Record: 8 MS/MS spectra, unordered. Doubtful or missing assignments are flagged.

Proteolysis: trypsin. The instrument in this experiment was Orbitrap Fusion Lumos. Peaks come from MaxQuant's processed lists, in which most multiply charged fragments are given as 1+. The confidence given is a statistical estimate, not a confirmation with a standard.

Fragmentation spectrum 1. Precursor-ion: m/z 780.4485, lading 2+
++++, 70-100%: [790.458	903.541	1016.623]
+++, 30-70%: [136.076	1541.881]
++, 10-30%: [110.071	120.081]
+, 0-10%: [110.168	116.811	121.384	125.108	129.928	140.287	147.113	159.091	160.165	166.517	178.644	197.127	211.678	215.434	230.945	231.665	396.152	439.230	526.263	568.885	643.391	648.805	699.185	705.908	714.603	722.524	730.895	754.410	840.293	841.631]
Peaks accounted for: imm F (120.08), b5-H2O (526.26), y5 (643.39), y6 (790.46), y7 (903.54), y8 (1016.62)
Hits:
1. QSNTLLIFINQIR, very likely, 90%
Mods: none
Monoisotopic mass: 1558.8831 Da
Intensity explained: 55%
Measured neutral mass: 1558.882 Da

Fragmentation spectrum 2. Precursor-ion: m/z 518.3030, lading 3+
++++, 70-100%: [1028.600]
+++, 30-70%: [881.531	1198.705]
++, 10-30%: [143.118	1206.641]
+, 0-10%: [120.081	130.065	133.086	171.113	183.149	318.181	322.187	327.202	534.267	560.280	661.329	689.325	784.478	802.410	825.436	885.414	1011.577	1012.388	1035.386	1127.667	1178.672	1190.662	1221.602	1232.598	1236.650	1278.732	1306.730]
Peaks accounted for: a3 (327.20), b11-NH3 (1190.66), y11 (1198.71), b12 (1278.73)
Hits:
1. KPEITVPVITEAQK, toss-up, 60%
2. something else, toss-up, 40%
Measured neutral mass: 1551.887 Da

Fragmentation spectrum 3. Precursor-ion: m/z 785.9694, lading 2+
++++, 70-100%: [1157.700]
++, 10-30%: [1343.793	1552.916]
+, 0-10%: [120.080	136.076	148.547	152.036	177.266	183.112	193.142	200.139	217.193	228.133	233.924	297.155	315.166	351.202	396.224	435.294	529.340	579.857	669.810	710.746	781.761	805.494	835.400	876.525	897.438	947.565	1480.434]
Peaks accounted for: imm Y (136.08), a2 (200.14), b2 (228.13), b3-H2O (297.16), b3 (315.17), b4-H2O (396.22), y7 (805.49), y8 (876.53), y9 (947.57), y11 (1157.70), y13 (1343.79)
Hits:
1. QVSVPLAAVLAIYAR, very likely, 90%
Mods: none
Monoisotopic mass: 1569.9243 Da
Intensity explained: 78%
Measured neutral mass: 1569.924 Da

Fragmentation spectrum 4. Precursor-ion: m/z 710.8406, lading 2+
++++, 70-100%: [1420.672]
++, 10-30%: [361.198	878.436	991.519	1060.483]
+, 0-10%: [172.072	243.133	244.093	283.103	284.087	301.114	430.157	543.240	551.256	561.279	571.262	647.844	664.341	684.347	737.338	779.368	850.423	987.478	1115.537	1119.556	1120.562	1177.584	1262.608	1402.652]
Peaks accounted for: y2 (361.20), b6 (571.26), b7 (684.35), y5 (737.34), y6 (850.42), y7 (987.48), b10 (1060.48), y9 (1115.54), y10 (1262.61), precursor (1420.67)
Hits:
1. TGFGAHLFNDWR, near certain, 99%
Mods: none
Monoisotopic mass: 1419.6684 Da
Intensity explained: 66%
Measured neutral mass: 1419.667 Da

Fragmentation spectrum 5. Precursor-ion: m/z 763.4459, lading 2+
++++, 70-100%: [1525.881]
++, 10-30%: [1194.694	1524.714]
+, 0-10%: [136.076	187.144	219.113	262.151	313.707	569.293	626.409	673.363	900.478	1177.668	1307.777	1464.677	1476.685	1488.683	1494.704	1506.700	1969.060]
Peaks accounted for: b2 (219.11), y5 (626.41), b9 (900.48), y11-NH3 (1177.67), y11 (1194.69), y12 (1307.78), precursor (1525.88)
Hits:
1. AFLPGSLVDVRPVR, toss-up, 60%
2. something else, toss-up, 40%
Measured neutral mass: 1524.877 Da

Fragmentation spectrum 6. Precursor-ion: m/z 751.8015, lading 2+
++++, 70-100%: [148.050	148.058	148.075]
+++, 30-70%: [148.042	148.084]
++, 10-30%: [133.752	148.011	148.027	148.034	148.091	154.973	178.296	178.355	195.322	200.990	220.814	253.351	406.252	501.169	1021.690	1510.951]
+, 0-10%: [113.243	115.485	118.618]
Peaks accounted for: no ion series assigned
Hits:
1. FEDDM[Oxidation]VM[Oxidation]APEMR, long shot, 35%
2. FEDDM[Oxidation]VMAPEM[Oxidation]R, long shot, 15%
3. FEDDMVM[Oxidation]APEM[Oxidation]R, long shot, 10%
4. something else, toss-up, 40%
Measured neutral mass: 1501.588 Da

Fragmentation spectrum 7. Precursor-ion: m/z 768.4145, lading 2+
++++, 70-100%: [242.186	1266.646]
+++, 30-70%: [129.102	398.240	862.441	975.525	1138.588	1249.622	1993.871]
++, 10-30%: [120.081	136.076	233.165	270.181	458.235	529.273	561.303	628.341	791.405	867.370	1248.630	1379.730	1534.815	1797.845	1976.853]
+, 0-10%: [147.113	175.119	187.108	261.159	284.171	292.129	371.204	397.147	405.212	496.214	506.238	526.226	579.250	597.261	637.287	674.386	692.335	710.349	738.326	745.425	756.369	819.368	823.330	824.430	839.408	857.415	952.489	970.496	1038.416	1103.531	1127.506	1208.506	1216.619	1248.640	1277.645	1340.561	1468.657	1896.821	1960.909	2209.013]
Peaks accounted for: a2 (129.10), imm Y (136.08), y1 (147.11), y4 (561.30), y5 (674.39), y6 (745.43), b7 (791.41), b8 (862.44), b9 (975.53), y11 (1379.73)
Hits:
1. GVYRLSDALWLDK, very likely, 90%
Mods: none
Monoisotopic mass: 1534.8144 Da
Intensity explained: 23%
Measured neutral mass: 1534.814 Da

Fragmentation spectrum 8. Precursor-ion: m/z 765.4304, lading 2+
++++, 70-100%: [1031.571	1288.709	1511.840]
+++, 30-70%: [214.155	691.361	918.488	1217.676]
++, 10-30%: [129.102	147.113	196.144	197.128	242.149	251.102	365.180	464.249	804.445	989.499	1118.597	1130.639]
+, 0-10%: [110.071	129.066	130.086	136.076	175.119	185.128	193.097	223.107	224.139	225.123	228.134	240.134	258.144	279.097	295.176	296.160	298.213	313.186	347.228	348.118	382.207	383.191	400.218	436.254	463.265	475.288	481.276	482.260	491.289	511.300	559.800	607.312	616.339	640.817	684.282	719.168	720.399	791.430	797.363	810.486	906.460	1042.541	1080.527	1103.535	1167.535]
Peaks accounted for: y1-H2O (129.10), y1-NH3 (130.09), y1 (147.11), int IA (185.13), a2 (214.16), b2-H2O (224.14), b2-NH3 (225.12), int LN (228.13), int ASV-H2O (240.13), b2 (242.15), int ASV (258.14), b3-H2O (295.18), b3-NH3 (296.16), b3 (313.19), y3 (347.23), b4-H2O (382.21), b4-NH3 (383.19), b4 (400.22), y4 (475.29), b5-H2O (481.28), b5-NH3 (482.26), y6 (691.36), y7 (804.45), y8 (918.49), y9 (1031.57), y10 (1130.64), y11 (1217.68), y12 (1288.71)
Hits:
1. QIASVLNISEQTVK, near certain, 99%
Mods: none
Monoisotopic mass: 1528.8461 Da
Intensity explained: 64%
Measured neutral mass: 1528.846 Da